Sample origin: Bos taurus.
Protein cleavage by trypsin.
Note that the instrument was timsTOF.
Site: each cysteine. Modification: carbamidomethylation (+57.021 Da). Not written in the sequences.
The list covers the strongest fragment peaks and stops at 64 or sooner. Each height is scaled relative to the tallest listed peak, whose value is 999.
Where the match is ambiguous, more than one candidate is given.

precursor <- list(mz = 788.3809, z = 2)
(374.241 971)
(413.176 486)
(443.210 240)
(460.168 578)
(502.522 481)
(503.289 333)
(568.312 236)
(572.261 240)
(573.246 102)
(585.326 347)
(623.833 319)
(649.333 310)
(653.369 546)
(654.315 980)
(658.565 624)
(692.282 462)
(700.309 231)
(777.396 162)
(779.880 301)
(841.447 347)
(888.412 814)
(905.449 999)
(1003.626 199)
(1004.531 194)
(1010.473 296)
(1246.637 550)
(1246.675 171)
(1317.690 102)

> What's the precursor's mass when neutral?
Applying (m/z − 1.00728) × 2 yields 1574.747 Da.

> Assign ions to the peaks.
374.241 y3 +NIK | 649.333 y6 +M[+15.9949]GA | 777.396 y7 +Q | 905.449 y8 +Q | 1004.531 y9 +V | 1246.637 y11 +EL | 623.833 y11++ | 1317.690 y12 +A | 572.261 b5 | 888.412 y8-NH3 | 779.880 p-NH3++

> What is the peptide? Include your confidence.
EEAELVQQM[+15.9949]GANIK
Conf.: 0.99
Other possibilities: nothing close

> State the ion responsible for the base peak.
You are looking at y8 at m/z 905.449, which corresponds to the last 8 residues (QQMGANIK), charge 1+.